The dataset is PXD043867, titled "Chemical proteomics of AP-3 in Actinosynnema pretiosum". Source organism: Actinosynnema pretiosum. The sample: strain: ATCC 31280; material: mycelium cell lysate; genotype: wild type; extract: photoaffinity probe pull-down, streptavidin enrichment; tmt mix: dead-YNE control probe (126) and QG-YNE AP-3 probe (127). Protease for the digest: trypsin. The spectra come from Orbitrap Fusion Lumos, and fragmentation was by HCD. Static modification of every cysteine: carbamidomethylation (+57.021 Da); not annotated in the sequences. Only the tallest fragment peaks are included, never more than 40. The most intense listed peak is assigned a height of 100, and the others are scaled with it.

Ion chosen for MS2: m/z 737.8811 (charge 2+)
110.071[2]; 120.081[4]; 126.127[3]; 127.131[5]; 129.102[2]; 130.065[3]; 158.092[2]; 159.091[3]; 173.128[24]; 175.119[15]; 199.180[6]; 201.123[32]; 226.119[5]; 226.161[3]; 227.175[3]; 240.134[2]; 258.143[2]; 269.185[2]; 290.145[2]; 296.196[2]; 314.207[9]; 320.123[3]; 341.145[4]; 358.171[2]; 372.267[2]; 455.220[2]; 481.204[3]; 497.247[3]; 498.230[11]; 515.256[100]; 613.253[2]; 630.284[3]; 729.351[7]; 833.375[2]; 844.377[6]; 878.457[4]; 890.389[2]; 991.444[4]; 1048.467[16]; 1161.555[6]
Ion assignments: y4 (515.256), b2 (201.123), a2 (173.128), y9 (1048.467), y1 (175.119), y4-NH3 (498.230), b3 (314.207), y6 (729.351), int LL-CO (199.180), y10 (1161.555), y7 (844.377), int PQ (226.119), y8 (991.444), imm. F (120.081), int DPQ (341.145), int LL (227.175), y5 (630.284), int GFD (320.123), y4-H2O (497.247), b3-H2O (296.196), y2 (290.145), y1-NH3 (158.092), y5-NH3 (613.253)
Proposed sequence: SLLLGFDVDPQDR
Probability: 99%
Formula: C65H103N17O22; Calculated monoisotopic mass: 1473.7464 Da; Backbone bonds with an ion: 10 of 12; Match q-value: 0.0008; Source protein: biotin carboxylase (KCV87_34620, A0AA45R489); Species: Actinosynnema pretiosum; Precursor neutral mass: 1473.748 Da